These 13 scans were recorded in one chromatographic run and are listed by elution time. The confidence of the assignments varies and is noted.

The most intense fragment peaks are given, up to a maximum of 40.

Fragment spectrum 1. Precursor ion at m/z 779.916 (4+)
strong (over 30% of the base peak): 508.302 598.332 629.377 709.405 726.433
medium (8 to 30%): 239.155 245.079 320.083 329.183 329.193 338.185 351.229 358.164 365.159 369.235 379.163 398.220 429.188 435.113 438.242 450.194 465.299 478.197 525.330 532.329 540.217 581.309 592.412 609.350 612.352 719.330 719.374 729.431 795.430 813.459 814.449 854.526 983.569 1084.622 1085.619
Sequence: LGGEYAKLC(cam)C(cam)NPVKLSEITEKPPRTQK, 90%
Bonds covered: 7 of 26
Protein match: NAD-dependent protein deacetylase sirtuin-1 (SIRT1, Q96EB6)
Protein's organism: Homo sapiens
Order not shown by the fragments: L1-K7, L8-I18, R24-K27
Labelled peaks: y6 at 726.433, y5 at 629.377, y6-NH3 at 709.405, y9 iso1 at 1085.619, y7 at 854.526, y9 at 1084.622, y5-NH3 at 612.352, y8 at 983.569, int. C(cam)C(cam)N at 435.113, b8-H2O at 814.449, y4 at 532.329, b7 at 719.374

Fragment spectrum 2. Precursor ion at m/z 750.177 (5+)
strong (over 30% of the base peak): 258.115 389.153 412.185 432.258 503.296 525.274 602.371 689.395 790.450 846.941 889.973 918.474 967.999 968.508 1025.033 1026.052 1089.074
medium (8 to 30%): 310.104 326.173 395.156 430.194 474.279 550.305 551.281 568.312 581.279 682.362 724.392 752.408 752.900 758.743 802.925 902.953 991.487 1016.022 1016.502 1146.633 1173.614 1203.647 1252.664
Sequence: NVESIAEQMENPDLKNVGSSTGEKNERTSVAGTVR, 90%
Bonds covered: 13 of 34
Protein match: NAD-dependent protein deacetylase sirtuin-1 (SIRT1, Q96EB6)
Protein's organism: Homo sapiens
Order not shown by the fragments: N1-S4, I5-L14, G22-R27, G32-R35
Labelled peaks: y18 2+ at 918.474, y20 2+ at 1025.033, y19 2+ iso1 at 968.508, b5-H2O at 525.274, y5 at 503.296, y6 at 602.371, y17 2+ at 889.973, y19 2+ at 967.999, y8 at 790.450, y21 2+ at 1089.074, y4 at 432.258, y7 at 689.395, b4-H2O at 412.185, int. EQM at 389.153, y15 2+ at 802.925, y14 2+ at 752.408, int. PDLKN at 568.312, y20-H2O 2+ at 1016.022, int. PDL at 326.173, b4 at 430.194, y20-NH3 2+ at 1016.502

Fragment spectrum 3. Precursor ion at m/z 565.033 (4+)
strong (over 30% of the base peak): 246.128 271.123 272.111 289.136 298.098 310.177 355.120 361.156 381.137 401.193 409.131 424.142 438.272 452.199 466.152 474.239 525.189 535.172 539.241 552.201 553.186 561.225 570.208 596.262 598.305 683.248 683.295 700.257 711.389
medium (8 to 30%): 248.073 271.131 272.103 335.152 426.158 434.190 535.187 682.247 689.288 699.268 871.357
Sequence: IIQC(cam)HGSFATASC(cam)LIC(cam)KYK, 60%
Labelled peaks: y4 at 598.305, y3 at 438.272, y2 at 310.177, y5 at 711.389

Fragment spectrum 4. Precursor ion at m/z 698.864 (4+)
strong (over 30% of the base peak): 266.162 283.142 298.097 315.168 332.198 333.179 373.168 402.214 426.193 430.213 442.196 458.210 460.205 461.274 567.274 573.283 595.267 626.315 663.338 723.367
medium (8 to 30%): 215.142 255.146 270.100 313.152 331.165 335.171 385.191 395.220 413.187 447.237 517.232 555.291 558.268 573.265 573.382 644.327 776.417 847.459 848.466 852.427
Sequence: EIYPGQFQPSLC(cam)HKFIALSDKEGK, 60%
Labelled peaks: int. PGQ at 283.142, int. PGQF at 430.213, y6 at 663.338, y3-H2O at 315.168, y3 at 333.179, int. PSLC(cam)H at 595.267, y4 at 461.274, int. PSLC(cam)HK at 723.367, int. C(cam)HK at 426.193, int. PSLC(cam) at 458.210, int. SDKE at 460.205, int. FIA at 332.198, y7 at 776.417, int. PGQFQ at 558.268, int. SDK at 331.165, int. C(cam)HKF at 573.265, int. QPS at 313.152, a2 at 215.142, y8 at 847.459

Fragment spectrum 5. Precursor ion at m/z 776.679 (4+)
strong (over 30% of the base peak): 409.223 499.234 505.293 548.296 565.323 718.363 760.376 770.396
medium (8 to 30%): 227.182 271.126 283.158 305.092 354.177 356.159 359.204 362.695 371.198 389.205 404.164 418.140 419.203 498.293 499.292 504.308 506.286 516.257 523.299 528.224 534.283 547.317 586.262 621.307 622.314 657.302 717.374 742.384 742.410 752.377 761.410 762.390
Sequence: LLQEC(cam)KKIIVLTGAGVSVSC(cam)GIPDFRSR, 60%
Labelled peaks: y4-NH3 at 548.296, y4 at 565.323, y6-NH3 at 760.376, int. QEC(cam) at 418.140, int. SC(cam)G at 305.092, int. PDFR at 516.257, int. DFR at 419.203, y6 2+ at 389.205, y4-H2O at 547.317, b8-H2O 2+ at 498.293

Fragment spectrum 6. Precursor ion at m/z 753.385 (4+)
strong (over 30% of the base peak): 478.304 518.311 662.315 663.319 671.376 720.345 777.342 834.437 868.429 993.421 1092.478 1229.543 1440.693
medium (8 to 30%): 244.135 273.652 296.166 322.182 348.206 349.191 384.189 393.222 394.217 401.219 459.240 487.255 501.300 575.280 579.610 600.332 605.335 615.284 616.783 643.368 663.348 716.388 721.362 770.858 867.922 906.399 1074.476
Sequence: TQKELAYLSELPPTPLHVSEDSSSPER, 99%
Bonds covered: 15 of 26
Protein match: NAD-dependent protein deacetylase sirtuin-1 (SIRT1, Q96EB6)
Protein's organism: Homo sapiens
Order not shown by the fragments: T1-E4, L8-L11, P15-L16, P25-R27
Labelled peaks: y9 at 993.421, y10 at 1092.478, y6 at 662.315, y13 2+ at 720.345, b6 at 671.376, y16 2+ iso1 at 868.429, y11 at 1229.543, y7 at 777.342, b7 at 834.437, y16 2+ at 867.922, y3-NH3 at 384.189, y14 2+ at 770.858, b5 at 600.332, b4 2+ at 244.135, y11 2+ at 615.284, b4 at 487.255, int. PLH at 348.206, y3 at 401.219, y8 at 906.399, int. PLHVSE at 663.348, y10-H2O at 1074.476, y5 at 575.280

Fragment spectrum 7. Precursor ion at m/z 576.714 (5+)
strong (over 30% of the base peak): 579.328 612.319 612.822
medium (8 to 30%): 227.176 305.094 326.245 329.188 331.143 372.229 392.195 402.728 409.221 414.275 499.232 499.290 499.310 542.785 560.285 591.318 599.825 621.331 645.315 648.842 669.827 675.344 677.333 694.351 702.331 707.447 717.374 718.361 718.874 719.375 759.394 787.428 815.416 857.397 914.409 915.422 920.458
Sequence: IIVLTGAGVSVSC(cam)GIPDFRSRDGIYAR, 60%
Labelled peaks: y5 at 579.328, y10-NH3 2+ iso1 at 612.822, y10-NH3 2+ at 612.319, y6 at 694.351, y3 at 409.221, y11-NH3 2+ at 669.827, b2 at 227.176, y3-NH3 at 392.195, int. SC(cam)G at 305.094, y6-NH3 at 677.333, b3 at 326.245, int. PDFRSR at 759.394, y8-NH3 at 920.458, int. C(cam)GI at 331.143, b8-H2O at 707.447, y12-NH3 2+ at 718.361

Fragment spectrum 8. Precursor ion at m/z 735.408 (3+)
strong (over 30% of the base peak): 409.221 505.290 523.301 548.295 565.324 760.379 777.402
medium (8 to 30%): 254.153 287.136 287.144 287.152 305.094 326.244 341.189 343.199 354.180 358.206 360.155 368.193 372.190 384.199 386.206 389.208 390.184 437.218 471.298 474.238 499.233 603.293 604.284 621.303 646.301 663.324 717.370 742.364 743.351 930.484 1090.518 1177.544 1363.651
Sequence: IIVLTGAGVSVSC(cam)GIPDFRSR, 60%
Labelled peaks: y4-NH3 at 548.295, y4 at 565.324, y6-NH3 at 760.379, y6 at 777.402, y10-NH3 at 1177.544, int. PDFRS at 603.293, int. TGAG at 287.136, int. SC(cam)G at 305.094, y8-NH3 at 930.484, b3 at 326.244, y5-NH3 at 663.324, y12-NH3 at 1363.651, int. LTGA at 343.199, int. PDF at 360.155, y9-NH3 at 1090.518, y6 2+ at 389.208

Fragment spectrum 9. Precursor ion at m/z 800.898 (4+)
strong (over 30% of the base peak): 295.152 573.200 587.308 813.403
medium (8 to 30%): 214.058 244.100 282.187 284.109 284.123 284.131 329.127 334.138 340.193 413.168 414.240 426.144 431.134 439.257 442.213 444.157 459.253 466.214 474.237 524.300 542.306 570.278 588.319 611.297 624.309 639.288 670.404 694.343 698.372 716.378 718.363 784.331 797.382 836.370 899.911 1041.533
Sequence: C(cam)PADEPLAIM(ox)KPEIVFFGENLPEQFHR, 60%
Labelled peaks: y6 at 813.403, b5 at 573.200, y4 at 587.308, y2-NH3 at 295.152, b4 at 444.157, int. PEIV at 439.257, b3 at 329.127, b4-H2O at 426.144, int. PADE at 413.168, y4-NH3 at 570.278, int. PEQFH at 639.288, y3 at 459.253, int. PLAIM(ox) at 542.306, b8-H2O at 836.370

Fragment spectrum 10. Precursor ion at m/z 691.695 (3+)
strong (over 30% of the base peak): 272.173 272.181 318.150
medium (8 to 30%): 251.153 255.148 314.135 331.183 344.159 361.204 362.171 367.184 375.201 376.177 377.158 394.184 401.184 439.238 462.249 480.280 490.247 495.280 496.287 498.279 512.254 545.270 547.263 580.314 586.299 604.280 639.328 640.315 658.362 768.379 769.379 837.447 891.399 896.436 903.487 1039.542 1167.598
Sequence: IGPYTFVQQHLMIGTDPR, 90%
Bonds covered: 6 of 17
Protein match: NAD-dependent protein deacetylase sirtuin-1 (SIRT1, Q96EB6)
Protein's organism: Homo sapiens
Order not shown by the fragments: I1-Q8, L11-M12, G14-D16, P17-R18
Labelled peaks: y2 at 272.173, y2-NH3 at 255.148, int. PYT-H2O at 344.159, y5 at 545.270, y6 at 658.362, int. PYT at 362.171, int. FVQ at 375.201, y11-H2O 2+ at 639.328, y9 at 1039.542, b10 2+ at 586.299, int. QQH at 394.184, y10 at 1167.598, int. TDP at 314.135, int. HLMI at 495.280

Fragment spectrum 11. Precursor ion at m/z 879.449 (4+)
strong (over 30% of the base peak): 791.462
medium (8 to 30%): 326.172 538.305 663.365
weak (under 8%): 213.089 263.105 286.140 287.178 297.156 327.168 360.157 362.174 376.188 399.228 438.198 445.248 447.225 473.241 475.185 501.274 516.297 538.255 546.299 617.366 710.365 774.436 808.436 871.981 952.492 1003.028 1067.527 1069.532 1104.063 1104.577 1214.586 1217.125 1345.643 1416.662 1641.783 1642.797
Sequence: LAVDFPDLPDPQAMFDIEYFRKDPRPFFK, 90%
Bonds covered: 7 of 28
Protein match: NAD-dependent protein deacetylase sirtuin-1 (SIRT1, Q96EB6)
Protein's organism: Homo sapiens
Order not shown by the fragments: L1-D4, P6-Q12, A13-M14, F15-D16, I17-D23, P24-R25, P26-K29
Labelled peaks: y6 at 791.462, int. PDL at 326.172, y4 at 538.305, int. FDI at 376.188, y6-NH3 at 774.436, int. PDLPD at 538.255, b4 at 399.228, int. DFP at 360.157, y15 2+ at 1003.028, y13 2+ at 871.981, int. VDF at 362.174, int. PD at 213.089, int. FPDL at 473.241, int. PQA at 297.156, int. DF at 263.105, int. AVD at 286.140, b5 at 546.299, int. DFPD at 475.185, y17 2+ at 1104.063

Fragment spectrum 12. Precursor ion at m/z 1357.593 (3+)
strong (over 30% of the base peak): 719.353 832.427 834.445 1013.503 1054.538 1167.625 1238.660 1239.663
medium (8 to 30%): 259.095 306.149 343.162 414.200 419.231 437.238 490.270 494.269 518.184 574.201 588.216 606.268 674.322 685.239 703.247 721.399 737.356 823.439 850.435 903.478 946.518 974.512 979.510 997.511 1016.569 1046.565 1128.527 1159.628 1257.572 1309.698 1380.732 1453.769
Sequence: EEEEEAGEEAEGEEEEDDSFLLLQQSVTLGSSGEVDR, 60%
Labelled peaks: b2 at 259.095

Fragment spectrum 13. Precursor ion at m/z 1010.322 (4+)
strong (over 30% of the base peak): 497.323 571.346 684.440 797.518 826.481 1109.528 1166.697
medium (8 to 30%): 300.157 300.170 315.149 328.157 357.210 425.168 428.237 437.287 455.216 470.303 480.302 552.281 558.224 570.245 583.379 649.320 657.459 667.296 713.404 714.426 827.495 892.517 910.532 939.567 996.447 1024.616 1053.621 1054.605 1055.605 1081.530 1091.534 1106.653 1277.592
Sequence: TILKDLLPETIPPPELDDMTLWQIVINILSEPPKR, 90%
Bonds covered: 9 of 34
Protein match: NAD-dependent protein deacetylase sirtuin-1 (SIRT1, Q96EB6)
Protein's organism: Homo sapiens
Order not shown by the fragments: T1-D5, P8-V25, S30-E31, P32-R35
Labelled peaks: y4 at 497.323, b6 at 684.440, b7 at 797.518, y7 at 826.481, y10 at 1166.697, b5 at 571.346, int. PPELDD at 667.296, int. ILKD at 470.303, y6 at 713.404, int. PELDD at 570.245, int. PPPELD at 649.320, y4-NH3 at 480.302, y9 at 1053.621, int. PELD at 455.216, y8 at 939.567, b10-H2O at 1106.653

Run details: Sample: Homo sapiens. Experimental condition: material: recombinant Sirt1; treatment: DSBU cross-linking; extract: AspN and trypsin digest. Digest: trypsin.